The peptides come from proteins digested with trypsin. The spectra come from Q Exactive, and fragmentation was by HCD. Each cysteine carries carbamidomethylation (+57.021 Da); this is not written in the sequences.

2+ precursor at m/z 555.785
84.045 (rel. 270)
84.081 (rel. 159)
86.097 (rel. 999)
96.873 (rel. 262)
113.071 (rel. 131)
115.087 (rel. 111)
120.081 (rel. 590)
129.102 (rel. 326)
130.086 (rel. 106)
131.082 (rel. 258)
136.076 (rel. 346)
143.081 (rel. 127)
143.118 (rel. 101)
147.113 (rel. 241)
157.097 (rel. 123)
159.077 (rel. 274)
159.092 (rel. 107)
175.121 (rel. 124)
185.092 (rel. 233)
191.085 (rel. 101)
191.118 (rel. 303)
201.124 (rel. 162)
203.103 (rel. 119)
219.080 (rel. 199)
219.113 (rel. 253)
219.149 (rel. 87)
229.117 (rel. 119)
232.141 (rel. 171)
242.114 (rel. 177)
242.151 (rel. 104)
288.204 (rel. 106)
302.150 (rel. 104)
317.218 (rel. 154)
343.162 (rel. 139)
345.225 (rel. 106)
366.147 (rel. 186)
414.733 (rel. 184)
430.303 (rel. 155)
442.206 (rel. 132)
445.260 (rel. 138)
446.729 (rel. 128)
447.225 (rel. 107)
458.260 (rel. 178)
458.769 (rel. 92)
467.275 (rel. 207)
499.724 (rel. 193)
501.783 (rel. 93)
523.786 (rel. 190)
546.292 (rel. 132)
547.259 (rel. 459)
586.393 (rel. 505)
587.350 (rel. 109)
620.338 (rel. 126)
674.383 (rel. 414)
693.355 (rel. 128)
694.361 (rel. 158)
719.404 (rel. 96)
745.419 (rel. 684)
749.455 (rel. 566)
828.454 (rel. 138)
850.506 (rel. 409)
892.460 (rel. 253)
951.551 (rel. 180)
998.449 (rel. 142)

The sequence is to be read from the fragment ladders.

The precursor at m/z 555.785, charge 2+, has a neutral mass of 1109.555 Da.

y series, C-terminal end first, starting from the mass of water plus a proton (19.018):
y1 175.121: +156.103 = R
y2 232.141: +57.020 = G
y3 345.225: +113.084 = L/I
y5 587.350: +242.125 = a gap that fits E + L/I, or K + N (order open)
y6 674.383: +87.033 = S
y7 745.419: +71.036 = A
y8 892.460: +147.041 = M(+15.99)
Step from the final y ion to the whole peptide (MH+): 218.10 = a gap that fits A + F (order open)

Here is the b series, read from the N-terminus and starting from a proton (1.007):
b2 219.113: +218.106 = a gap that fits A + F (order open)
b3 366.147: +147.034 = M(+15.99)

Result: <gap 218.106>M(ox)AS<gap 242.125>LGR, incomplete where a mass is shown. Mass does not tell L from I, so L stands for either.

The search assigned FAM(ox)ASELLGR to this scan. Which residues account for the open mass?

218.106 Da is FA, whose residues add up to 218.106.
242.125 Da is EL, whose residues add up to 242.127.
Whole peptide: calculated 1109.554 Da, measured 1109.555.

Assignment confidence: 0.99
Labelled peaks:
84.045 → imm. E-H2O
86.097 → imm. L/I
120.081 → imm. F
175.121 → y1
191.118 → a2
219.113 → b2
232.141 → y2
302.150 → b3-CH4SO
345.225 → y3
366.147 → b3
414.733 → y8-CH4SO++
446.729 → y8++
523.786 → parent-CH4SO++
587.350 → y5
674.383 → y6
745.419 → y7
828.454 → y8-CH4SO
892.460 → y8